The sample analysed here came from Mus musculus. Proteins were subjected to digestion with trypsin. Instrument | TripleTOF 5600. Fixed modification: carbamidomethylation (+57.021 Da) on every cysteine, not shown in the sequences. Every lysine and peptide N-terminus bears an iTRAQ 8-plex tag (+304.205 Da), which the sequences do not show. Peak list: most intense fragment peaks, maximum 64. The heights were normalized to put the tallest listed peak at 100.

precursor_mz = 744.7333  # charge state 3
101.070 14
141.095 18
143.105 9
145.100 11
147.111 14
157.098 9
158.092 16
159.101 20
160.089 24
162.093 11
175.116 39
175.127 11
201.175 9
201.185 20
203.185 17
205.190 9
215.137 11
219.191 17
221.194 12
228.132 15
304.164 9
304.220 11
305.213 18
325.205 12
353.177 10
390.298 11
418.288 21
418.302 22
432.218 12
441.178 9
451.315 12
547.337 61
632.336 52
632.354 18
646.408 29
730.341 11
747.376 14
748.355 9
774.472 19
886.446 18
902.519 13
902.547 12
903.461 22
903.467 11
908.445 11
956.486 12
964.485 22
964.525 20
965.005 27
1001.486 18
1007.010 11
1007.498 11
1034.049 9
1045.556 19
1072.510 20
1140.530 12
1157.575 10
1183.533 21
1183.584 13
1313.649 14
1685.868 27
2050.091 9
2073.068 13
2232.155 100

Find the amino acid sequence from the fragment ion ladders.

Precursor m/z 744.7333 at 3+ works out to 2231.178 Da neutral mass.

y series | from C-terminus | start H2O + H+ (19.018):
y1 175.116: +156.098 = R
y2 304.164: +129.048 = E
y3 432.218: +128.054 = Q
y5 632.336: +200.118 = tentatively L/I + S, or T + V, order unknown
y6 747.376: +115.040 = D
y7 903.467: +156.091 = R
y? 1685.868: +782.401 = an unassigned stretch
From the last y ion to the intact peptide (MH+): 546.32 = tentatively E + L/I, or N + Q, after taking off the terminal +304.21, order unknown

Beginning at a proton (1.007), read the b ions from the N-terminus:
b1 418.302: +417.295 = L/I with the terminal +304.21
b2 547.337: +129.035 = E
b3 646.408: +99.071 = V
b4 774.472: +128.064 = Q
b5 902.519: +128.047 = Q

Across the two ladders, b 902.519 to the complement of y 903.467: 427.21 = an unassigned stretch

The steps fix LEVQQ(427.21 Da)RD(200.118 Da)QER, where a mass stands for residues that they leave open. L stands for leucine or isoleucine, which have the same mass.

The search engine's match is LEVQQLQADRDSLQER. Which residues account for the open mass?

The gap of 427.21 is LQAD, calculated 427.207.
The gap of 200.118 is SL, calculated 200.116.
The whole peptide comes to 2231.181 Da, against 2231.178 measured.

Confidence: 99%
Fragment assignments:
175.116: y(1)
304.164: y(2)
432.218: y(3)
632.336: y(5)
747.376: y(6)
903.467: y(7)
1685.868: y(14)
418.302: b(1)
547.337: b(2)
646.408: b(3)
774.472: b(4)
902.519: b(5)
965.005: b(14)^2+
158.092: y(1)-NH3
730.341: y(6)-NH3
886.446: y(7)-NH3
1072.510: y(9)-NH3
1313.649: y(11)-NH3
390.298: a(1)
101.070: imm(Q)
305.213: cleaved tag